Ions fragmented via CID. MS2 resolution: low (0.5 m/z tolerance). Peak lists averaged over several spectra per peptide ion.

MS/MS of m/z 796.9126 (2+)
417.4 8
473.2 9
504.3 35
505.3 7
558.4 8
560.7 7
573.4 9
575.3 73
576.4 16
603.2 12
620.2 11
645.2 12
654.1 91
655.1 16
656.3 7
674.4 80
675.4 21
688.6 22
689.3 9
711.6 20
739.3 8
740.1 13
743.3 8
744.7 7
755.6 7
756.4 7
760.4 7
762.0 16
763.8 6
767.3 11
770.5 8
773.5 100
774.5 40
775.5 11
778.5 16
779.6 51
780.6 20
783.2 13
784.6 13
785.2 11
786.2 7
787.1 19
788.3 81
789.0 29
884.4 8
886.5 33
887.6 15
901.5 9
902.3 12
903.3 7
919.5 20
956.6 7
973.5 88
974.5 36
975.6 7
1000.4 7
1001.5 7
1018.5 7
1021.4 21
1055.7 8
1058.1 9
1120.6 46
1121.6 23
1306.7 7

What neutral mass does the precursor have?
Using (m/z − 1.00728) × 2, the mass is 1591.811 Da.

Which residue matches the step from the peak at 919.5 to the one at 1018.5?
A residue mass of 99.1, that of valine (V), matches the observed gap of 99.0.

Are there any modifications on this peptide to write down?
Negative.

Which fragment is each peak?
y7+	773.5
y11++	654.1
y9+	973.5
precursor-H2O++	788.3
y6+	674.4
y5+	575.3
y10+	1120.6
y7+ iso1	774.5
y9+ iso1	974.5
y4+	504.3
y8+	886.5
y10+ iso1	1121.6
y6+ iso1	675.4
b8+	919.5
y12++	711.6
y5+ iso1	576.4
y8+ iso1	887.6
y13++	740.1
b8-NH3+	902.3
b5-NH3+	603.2
b5+	620.2
b8-H2O+	901.5
b4+	473.2
b6-H2O+	689.3
y5-NH3+	558.4
b8-NH3+ iso1	903.3
b9-NH3+	1001.5
y4+ iso1	505.3
y11+	1306.7
b9-H2O+	1000.4
y9-NH3+	956.6
b9+	1018.5

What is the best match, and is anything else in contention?
  NGDWFSIVVASNKR: 99%

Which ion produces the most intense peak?
The peak at m/z 773.5 is y7+: the last 7 residues (VVASNKR), charge 1+.

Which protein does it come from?
Major urinary protein (P02761), residues 35 to 48.

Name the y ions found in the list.
y4, y5, y6, y7, y8, y9, y10, y11, y12 and y13.

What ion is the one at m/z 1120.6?
m/z 1120.6 is due to y10+, that is, the last 10 residues (FSIVVASNKR), charge 1+.